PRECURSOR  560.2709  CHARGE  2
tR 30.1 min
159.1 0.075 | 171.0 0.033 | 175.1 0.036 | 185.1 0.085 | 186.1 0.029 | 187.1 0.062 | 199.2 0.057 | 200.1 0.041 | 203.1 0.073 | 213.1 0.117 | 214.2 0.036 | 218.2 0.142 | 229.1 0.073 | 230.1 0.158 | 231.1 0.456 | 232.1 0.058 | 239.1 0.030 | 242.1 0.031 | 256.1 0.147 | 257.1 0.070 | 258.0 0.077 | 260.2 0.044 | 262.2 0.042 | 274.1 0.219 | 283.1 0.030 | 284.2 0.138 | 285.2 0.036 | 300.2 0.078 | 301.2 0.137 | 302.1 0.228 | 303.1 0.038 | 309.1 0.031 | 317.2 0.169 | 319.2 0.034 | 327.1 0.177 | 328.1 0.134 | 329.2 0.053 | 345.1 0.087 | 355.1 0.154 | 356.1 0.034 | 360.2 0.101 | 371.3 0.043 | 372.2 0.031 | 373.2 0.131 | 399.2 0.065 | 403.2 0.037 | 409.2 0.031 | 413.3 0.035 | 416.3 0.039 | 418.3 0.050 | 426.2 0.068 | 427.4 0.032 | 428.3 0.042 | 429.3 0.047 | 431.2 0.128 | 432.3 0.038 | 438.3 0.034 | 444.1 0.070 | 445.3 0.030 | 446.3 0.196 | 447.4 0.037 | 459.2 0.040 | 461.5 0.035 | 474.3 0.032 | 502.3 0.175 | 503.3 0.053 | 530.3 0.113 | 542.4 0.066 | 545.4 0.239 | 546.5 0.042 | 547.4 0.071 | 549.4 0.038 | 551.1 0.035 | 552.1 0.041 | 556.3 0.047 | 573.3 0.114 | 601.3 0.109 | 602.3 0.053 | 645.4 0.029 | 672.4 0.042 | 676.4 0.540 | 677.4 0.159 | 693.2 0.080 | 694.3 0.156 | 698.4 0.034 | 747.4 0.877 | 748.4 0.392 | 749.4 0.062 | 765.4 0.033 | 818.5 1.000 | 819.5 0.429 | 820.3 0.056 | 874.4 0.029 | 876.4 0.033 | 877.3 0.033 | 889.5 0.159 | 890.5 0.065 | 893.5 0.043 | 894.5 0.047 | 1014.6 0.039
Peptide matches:
* DN[Deamidated]AAAMVEVAK	favoured
Peaks accounted for:
a2	203.1
b2-18	213.1
y2	218.2
b2	231.1
a3	274.1
b3-18	284.2
y3-17	300.2
b3	302.1
y3	317.2
a4	345.1
b4-18	355.1
b4	373.2
b5-18	426.2
y4-18	428.3
y4-17	429.3
b5	444.1
y4	446.3
y4 isotope	447.4
y5	545.4
y5 isotope	546.5
y6	676.4
y6 isotope	677.4
y7	747.4
y7 isotope	748.4
y8	818.5
y8 isotope	819.5
y9	889.5
y9 isotope	890.5

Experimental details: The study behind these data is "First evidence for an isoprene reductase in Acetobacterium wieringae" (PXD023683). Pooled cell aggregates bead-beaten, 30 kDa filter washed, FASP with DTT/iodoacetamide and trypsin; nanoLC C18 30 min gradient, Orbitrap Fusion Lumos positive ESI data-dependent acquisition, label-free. Recorded for this sample: organism: enrichment culture (Acetobacterium wieringae and Comamonas sp.); material: cells; medium: H2/bicarbonate minimal medium; treatment: no isoprene; time: 10 days. The proteins underwent trypsin digestion. Peptides were fragmented with HCD and the spectra were recorded on Orbitrap Fusion Lumos. Fragment m/z values are accurate only to about 0.5.